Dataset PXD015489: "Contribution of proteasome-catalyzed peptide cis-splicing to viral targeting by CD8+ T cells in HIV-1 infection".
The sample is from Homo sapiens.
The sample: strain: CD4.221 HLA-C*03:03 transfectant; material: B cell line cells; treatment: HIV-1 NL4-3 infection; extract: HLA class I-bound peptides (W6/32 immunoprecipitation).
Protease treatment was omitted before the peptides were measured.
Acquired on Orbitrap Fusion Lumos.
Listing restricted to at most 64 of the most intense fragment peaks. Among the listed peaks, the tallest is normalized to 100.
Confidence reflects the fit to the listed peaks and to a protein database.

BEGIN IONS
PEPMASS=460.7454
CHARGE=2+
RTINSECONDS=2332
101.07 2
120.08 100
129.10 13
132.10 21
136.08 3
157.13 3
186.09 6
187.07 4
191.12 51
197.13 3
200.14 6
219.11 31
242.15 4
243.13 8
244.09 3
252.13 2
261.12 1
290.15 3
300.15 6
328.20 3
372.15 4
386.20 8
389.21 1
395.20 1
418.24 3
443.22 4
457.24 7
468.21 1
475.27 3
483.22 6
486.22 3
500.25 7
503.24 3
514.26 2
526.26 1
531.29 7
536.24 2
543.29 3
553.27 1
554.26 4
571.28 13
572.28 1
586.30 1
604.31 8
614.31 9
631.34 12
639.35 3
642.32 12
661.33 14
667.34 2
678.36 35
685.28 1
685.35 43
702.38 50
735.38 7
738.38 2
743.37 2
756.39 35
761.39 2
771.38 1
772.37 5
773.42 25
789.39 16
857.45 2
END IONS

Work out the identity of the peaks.
y_1 +L	132.10
y_5	503.24
y_6 +K	631.34
y_7 +A	702.38
y_8 +A	773.42
b_2 +FA	219.11
b_3 +A	290.15
b_4 +K	418.24
b_5 +G	475.27
b_6 +E	604.31
b_7 +G	661.33
b_8 +Q	789.39
b_8++	395.20
y_2-H2O	242.15
y_2-NH3	243.13
y_3-NH3	300.15
y_5-NH3	486.22
y_6-NH3	614.31
y_7-NH3	685.35
y_8-NH3	756.39
b_6-H2O	586.30
b_8-H2O	771.38
b_8-NH3	772.37
a_2	191.12
a_8	761.39
internal GQ	186.09
internal GE	187.07
internal AK	200.14
internal GEG	244.09
internal AAKG	328.20
internal GEGQ	372.15
internal AKGE	386.20
imm. Q	101.07
imm. F	120.08

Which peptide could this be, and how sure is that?
FAAKGEGQL (prob. 99%)

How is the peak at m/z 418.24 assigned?
Peak at m/z 418.24, assigned b_4: the first 4 residues (FAAK), charge 1+.

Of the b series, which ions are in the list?
b2, b3, b4, b5, b6, b7 and b8.

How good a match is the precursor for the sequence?
Referenced to the computed m/z of 460.7454, the error is -0.1 ppm.

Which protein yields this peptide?
Elongation factor 2 (EEF2, P13639), residues 236 to 244.